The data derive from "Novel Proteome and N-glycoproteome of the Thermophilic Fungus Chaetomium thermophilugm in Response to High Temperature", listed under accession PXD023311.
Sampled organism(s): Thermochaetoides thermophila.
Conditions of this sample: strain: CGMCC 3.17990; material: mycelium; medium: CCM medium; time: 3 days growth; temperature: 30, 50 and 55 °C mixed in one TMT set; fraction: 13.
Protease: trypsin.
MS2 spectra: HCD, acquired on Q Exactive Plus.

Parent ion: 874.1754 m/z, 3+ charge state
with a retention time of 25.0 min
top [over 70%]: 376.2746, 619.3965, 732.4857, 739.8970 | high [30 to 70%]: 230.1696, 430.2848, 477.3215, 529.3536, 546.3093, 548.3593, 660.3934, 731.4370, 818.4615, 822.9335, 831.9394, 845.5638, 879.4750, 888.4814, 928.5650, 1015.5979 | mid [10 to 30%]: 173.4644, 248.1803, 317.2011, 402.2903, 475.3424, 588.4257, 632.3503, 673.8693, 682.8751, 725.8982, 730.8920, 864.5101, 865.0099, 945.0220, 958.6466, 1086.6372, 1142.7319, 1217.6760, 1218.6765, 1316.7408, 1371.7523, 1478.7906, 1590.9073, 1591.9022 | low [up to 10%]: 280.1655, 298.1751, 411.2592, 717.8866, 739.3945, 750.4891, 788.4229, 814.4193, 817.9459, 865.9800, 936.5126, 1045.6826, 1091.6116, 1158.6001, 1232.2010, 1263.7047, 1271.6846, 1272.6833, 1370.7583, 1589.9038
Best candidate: [+229.1629]-YK[+229.1629]PQ[+0.9840]DATTNPSLILAATK[+229.1629] (95%)
Elemental formula: C110[13C]12H201N24[15N]3O35; Precursor mass error: -1.8 ppm; From protein: Transaldolase (CTHT_0013420, G0S1F6); Location: 28-45; Organism: Chaetomium thermophilum
Annotated peaks: [(376.27, "y(1)+"), (477.32, "y(2)+"), (548.36, "y(3)+"), (619.40, "y(4)+"), (732.49, "y(5)+"), (845.56, "y(6)+"), (958.65, "y(7)+"), (1045.68, "y(8)+"), (1142.73, "y(9)+"), (750.49, "b(2)+"), (1091.61, "b(5)+"), (546.31, "b(5)++"), (1263.70, "b(7)+"), (632.35, "b(7)++"), (682.88, "b(8)++"), (1478.79, "b(9)+"), (739.90, "b(9)++"), (788.42, "b(10)++"), (831.94, "b(11)++"), (888.48, "b(12)++"), (945.02, "b(13)++"), (673.87, "b(8)-H2O++"), (730.89, "b(9)-H2O++"), (822.93, "b(11)-H2O++"), (879.48, "b(12)-H2O++"), (936.51, "b(13)-NH3++"), (280.17, "internal-PSL-H2O"), (298.18, "internal-PSL"), (411.26, "internal-PSLI"), (230.17, "tag ion")]